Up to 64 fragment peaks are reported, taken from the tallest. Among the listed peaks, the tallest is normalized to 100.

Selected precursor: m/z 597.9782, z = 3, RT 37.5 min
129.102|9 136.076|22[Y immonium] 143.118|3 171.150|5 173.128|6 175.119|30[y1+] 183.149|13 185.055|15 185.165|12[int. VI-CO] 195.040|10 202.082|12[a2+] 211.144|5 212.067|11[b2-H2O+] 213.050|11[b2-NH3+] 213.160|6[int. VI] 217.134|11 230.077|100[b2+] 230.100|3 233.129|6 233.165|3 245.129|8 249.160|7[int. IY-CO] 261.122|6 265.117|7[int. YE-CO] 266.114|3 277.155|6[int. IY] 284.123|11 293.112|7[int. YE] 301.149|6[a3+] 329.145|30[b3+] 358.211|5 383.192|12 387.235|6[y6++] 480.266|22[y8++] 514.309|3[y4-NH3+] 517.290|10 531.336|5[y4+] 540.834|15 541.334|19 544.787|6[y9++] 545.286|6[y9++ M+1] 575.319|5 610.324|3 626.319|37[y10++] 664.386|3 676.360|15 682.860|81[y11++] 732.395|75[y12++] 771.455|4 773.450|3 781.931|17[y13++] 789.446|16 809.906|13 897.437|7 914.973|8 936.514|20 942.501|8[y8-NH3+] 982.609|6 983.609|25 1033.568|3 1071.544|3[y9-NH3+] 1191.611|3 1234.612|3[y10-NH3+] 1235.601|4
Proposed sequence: DNVVIYEGELESLRR
Confidence in the match: 99%
Mass error: -2.0 ppm | Matched intensity: 63% | Bonds covered: 9 of 14 | Neutral mass: 1790.913 Da
Probable second peptide in the scan: YPFLTESLAR, charge 2, m/z 598.82; its peaks: 261.122 is b2+ | 676.360 is y6+ | 789.446 is y7+ | 936.514 is y8+ | 1033.568 is y9+

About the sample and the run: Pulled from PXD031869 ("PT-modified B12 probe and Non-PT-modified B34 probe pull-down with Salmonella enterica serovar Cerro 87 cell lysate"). organism=Salmonella enterica subsp. enterica serovar Cerro. Sample details: strain: Cerro 87; material: cell lysate pull-down; medium: LB; treatment: PT-modified DNA probe B12 pull-down. Proteolysis was carried out with trypsin. Acquired on Q Exactive.